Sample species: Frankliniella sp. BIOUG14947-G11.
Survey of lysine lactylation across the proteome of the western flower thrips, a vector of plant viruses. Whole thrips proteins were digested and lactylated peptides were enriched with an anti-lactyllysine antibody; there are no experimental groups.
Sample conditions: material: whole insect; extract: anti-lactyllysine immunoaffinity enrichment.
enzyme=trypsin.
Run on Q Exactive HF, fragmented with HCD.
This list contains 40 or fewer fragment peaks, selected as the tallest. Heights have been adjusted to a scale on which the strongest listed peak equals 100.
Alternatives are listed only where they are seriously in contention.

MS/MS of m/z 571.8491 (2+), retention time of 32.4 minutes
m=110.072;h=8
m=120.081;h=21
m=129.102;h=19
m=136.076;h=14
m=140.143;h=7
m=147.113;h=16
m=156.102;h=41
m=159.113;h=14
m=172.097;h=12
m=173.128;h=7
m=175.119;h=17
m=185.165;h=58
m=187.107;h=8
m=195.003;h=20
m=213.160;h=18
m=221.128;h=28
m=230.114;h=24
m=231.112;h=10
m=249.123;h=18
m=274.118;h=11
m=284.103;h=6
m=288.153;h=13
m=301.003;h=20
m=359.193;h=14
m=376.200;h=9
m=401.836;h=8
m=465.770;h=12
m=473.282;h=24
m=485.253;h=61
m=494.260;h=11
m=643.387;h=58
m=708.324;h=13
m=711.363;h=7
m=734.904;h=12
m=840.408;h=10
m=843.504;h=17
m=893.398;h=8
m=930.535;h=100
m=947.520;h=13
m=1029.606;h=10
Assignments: 175.119 [y1], 473.282 [y4], 643.387 [y6], 843.504 [y7], 930.535 [y8], 465.770 [y8²⁺], 1029.606 [y9], 213.160 [b2], 185.165 [a2], 359.193 [int(SK(lac)A)]
ID: IVSK(lac)AVGQIR (fairly confident, 90%)
PTMs: lactylation on K4
Formula: C50H91N15O15
Monoisotopic mass: 1141.6819 Da
Cleavages seen: 6 of 9
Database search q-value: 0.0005
Residues whose order the peaks leave open: A5-V6, G7-I9